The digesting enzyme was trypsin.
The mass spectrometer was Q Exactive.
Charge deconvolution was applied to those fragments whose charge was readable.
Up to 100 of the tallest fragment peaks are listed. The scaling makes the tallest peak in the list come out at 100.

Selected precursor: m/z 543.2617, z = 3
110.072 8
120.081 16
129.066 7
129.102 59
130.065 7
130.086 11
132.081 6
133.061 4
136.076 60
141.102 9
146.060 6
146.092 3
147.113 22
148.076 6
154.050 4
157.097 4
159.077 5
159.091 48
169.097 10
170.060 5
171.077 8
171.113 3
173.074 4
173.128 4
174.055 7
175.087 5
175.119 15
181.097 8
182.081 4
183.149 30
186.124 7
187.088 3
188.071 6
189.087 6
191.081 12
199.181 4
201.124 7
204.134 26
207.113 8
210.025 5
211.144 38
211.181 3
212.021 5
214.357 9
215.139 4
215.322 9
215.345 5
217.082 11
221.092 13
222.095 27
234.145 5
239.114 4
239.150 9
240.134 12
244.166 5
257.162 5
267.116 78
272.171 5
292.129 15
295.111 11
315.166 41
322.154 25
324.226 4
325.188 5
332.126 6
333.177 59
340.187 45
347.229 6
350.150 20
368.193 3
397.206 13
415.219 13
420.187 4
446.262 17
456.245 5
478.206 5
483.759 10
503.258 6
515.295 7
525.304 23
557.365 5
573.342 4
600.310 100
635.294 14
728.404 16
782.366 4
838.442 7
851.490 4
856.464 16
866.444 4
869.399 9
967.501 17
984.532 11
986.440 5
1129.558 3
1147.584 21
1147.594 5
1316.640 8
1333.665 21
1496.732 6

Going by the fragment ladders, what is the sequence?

The neutral mass of the precursor (m/z 543.2617, 3+) is 1626.763 Da.

y ladder, read from the C-terminal end, beginning with water plus a proton (19.018):
y1 175.119: +156.101 = R
y2 272.171: +97.052 = P
y 503.258: +231.087 = a gap that may be A + C(+57.02) (this step gives no order)
y 600.310: +97.052 = P
y 728.404: +128.094 = K
y 856.464: +128.060 = Q
y 984.532: +128.068 = Q
y 1147.584: +163.052 = Y
y 1333.665: +186.081 = W
y 1496.732: +163.067 = Y
Gap from the last y ion to MH+: 131.04 = M

Putting the steps together: MYWYQQKP<gap 231.087>PR. This is not a full sequence.

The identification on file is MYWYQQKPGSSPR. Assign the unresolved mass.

- GSS: calculated 231.086, observed 231.087
Its calculated mass is 1626.761 Da, and the precursor gives 1626.763.

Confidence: 99%
Annotated peaks: y6 600.31, a2 267.12, immonium Y 136.08, immonium W 159.09, y11 1333.67, y10 1147.58, y9-NH3 967.50, y8 856.46, y7 728.40, y1 175.12, b10++ 635.29, y9 984.53, b2 295.11, y9-H2O++ 483.76, y11-NH3 1316.64, y5 503.26, y12 1496.73, internal-WYQ 478.21, y2 272.17, internal-YQQ 420.19